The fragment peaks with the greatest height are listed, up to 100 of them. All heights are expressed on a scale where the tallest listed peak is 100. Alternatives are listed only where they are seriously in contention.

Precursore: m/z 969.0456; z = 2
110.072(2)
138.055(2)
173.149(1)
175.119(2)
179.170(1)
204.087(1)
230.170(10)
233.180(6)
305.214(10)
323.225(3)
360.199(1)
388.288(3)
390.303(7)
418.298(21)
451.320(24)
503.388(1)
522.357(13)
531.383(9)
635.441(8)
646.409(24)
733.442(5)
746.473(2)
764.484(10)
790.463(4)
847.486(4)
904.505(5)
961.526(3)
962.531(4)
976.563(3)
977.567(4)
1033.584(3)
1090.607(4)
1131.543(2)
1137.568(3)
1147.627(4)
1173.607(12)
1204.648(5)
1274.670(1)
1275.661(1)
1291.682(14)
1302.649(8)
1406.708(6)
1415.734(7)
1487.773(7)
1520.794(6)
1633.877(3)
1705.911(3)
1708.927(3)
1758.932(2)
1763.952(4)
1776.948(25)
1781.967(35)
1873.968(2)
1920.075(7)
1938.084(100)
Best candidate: (+304.21)-LLDSGGGGPDELAK(+304.21) (0.99)
Elemental formula: C72[13C]14H143N17[15N]4O28; Protein match: Drebrin-like protein isoform X1 (LOC103052579, A0A9F5J185); Species: Python bivittatus; Residues whose order the peaks leave open: P9-D10
Annotated peaks: whole tag (305.214) | a1 (390.303) | b1 (418.298) | y1 (451.320) | a2 (503.388) | y2 (522.357) | b2 (531.383) | y3 (635.441) | b3 (646.409) | b4 (733.442) | y4-H2O (746.473) | y4 (764.484) | b5 (790.463) | b6 (847.486) | b7 (904.505) | b8 (961.526) | y6 (976.563) | y7 (1033.584) | y8 (1090.607) | y9 (1147.627) | b10 (1173.607) | y10 (1204.648) | y11 (1291.682) | b11 (1302.649) | y12 (1406.708) | b12 (1415.734)

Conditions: Sample from Python bivittatus. Conditions of this sample: material: heart ventricle tissue; mixed: pooled feeding timepoints (TMT multiplex). The proteins were cleaved with trypsin. MS/MS acquired on Q Exactive HF-X. Note that fragments of known charge are reported as if singly charged.